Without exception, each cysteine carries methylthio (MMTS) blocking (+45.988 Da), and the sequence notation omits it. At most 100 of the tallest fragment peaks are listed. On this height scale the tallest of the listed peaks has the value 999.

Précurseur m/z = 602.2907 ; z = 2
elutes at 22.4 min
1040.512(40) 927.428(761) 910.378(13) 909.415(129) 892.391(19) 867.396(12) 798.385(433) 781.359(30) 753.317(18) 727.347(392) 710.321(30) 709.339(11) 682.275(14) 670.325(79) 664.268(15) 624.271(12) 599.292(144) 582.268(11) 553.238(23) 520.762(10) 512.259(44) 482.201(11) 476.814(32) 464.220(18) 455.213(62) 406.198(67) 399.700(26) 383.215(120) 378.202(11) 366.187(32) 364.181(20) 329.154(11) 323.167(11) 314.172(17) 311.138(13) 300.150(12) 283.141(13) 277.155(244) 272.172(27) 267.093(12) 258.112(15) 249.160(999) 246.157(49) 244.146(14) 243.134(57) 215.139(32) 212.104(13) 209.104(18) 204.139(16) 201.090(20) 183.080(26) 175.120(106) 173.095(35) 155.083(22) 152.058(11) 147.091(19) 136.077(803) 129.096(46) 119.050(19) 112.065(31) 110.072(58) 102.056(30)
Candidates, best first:
#1 YIEAGASEHAR, 99%
Modified residues: none
Calculated mass: 1202.5680 Da
Error: -1.0 ppm
Cleavages seen: 10 of 10
Observed mass: 1202.567 Da
What each peak is: immonium E at 102.06, immonium H at 110.07, immonium Y at 136.08, y1 at 175.12, internal-HA at 209.10, internal-IE-CO at 215.14, internal-IE at 243.13, y2 at 246.16, a2 at 249.16, b2 at 277.16, y5 2+ at 300.15, internal-IEA at 314.17, y7 2+ at 364.18, y3-NH3 at 366.19, a3 at 378.20, y3 at 383.22, y8 2+ at 399.70, b3 at 406.20, y9-H2O 2+ at 455.21, y9 2+ at 464.22, y4 at 512.26, y10 2+ at 520.76, y5-NH3 at 582.27, y5 at 599.29, y6 at 670.33, y7-H2O at 709.34, y7-NH3 at 710.32, y7 at 727.35, y8-NH3 at 781.36, y8 at 798.39, y9-H2O at 909.42, y9 at 927.43, y10 at 1040.51

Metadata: Material from Solanum tuberosum was analysed. Sample conditions: material: tuber tissue. Protease used: trypsin. These spectra were measured on Q Exactive.